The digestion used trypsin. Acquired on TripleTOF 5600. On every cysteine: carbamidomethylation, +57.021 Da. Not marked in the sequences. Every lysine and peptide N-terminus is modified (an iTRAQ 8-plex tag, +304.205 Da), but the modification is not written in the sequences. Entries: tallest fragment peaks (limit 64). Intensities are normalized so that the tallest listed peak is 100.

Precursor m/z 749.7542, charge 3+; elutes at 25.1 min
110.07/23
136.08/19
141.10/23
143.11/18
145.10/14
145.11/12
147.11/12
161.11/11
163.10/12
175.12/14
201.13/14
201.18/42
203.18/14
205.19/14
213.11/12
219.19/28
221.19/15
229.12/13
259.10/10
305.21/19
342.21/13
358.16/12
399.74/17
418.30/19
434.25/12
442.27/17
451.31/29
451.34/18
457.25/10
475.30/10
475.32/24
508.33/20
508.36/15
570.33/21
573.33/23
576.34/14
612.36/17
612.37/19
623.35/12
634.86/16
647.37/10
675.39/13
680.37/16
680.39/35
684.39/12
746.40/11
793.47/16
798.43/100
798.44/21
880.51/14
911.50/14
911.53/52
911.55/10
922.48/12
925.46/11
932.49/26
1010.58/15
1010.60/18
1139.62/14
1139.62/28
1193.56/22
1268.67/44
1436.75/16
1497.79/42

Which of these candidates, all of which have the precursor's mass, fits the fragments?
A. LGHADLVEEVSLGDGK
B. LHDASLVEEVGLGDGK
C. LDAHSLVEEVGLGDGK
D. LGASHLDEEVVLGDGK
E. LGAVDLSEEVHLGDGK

LGHADLVEEVSLGDGK, option A. Matches among the b and y ions: 14 for A, 3 for B, 3 for C, 5 for D and 4 for E.

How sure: firm, 99%
Annotation: 680.39: y4, 793.47: y5 +L, 880.51: y6 +S, 418.30: b1 +L, 475.32: b2 +G, 612.37: b3 +H, 342.21: b4²⁺ +A, 798.44: b5 +D, 911.53: b6 +L, 1010.58: b7 +V, 1139.62: b8 +E, 570.33: b8²⁺, 1268.67: b9 +E, 684.39: b10²⁺ +V, 1436.75: b11-H2O, 358.16: int VEE, 110.07: Imm-H